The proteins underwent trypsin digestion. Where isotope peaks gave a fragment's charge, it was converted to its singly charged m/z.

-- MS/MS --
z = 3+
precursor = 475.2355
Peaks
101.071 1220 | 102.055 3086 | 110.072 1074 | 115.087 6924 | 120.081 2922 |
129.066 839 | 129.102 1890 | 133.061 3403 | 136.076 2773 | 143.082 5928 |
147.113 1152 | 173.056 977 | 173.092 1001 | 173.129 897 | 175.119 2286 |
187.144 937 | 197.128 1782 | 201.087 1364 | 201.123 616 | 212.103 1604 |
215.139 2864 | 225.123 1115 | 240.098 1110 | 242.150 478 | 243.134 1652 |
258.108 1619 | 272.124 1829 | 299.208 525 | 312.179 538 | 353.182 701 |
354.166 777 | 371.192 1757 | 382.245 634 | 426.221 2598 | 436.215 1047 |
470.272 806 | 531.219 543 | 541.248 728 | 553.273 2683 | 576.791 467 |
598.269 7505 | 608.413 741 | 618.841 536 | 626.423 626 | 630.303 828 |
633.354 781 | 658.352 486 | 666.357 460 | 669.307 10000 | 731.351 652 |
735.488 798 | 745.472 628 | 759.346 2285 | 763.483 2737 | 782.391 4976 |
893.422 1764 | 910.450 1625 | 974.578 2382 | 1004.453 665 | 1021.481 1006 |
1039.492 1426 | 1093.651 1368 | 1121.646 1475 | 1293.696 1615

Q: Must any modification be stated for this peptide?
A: No.

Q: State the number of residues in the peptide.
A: Its length is 13 residues.

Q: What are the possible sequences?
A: AAELEQLAGDNHR [very strong]

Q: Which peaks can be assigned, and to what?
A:
imm. Q	101.07
imm. E	102.06
imm. H	110.07
a2	115.09
internal-AG	129.07
b2	143.08
internal-GD	173.06
internal-AE-CO	173.09
y1	175.12
internal-AE	201.09
internal-EL-CO	215.14
internal-EL-H2O	225.12
internal-EQ-H2O	240.10
internal-QL	242.15
internal-EL	243.13
internal-EQ	258.11
b3	272.12
y2	312.18
internal-LEQ-H2O	353.18
internal-LEQ	371.19
y3	426.22
y4	541.25
y10^2+	576.79
y5	598.27
y6	669.31
y7	782.39
y8-NH3	893.42
y8	910.45
y9-H2O	1021.48
y9	1039.49

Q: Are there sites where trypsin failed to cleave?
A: Zero.

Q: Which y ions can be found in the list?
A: y1, y2, y3, y4, y5, y6, y7, y8, y9 and y10.

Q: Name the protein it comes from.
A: Protein FLX-like 4 (LOC104238359, A0A1U7XWX7, Nicotiana sylvestris), residues 50 to 62; number of other genes with the same peptide: 2.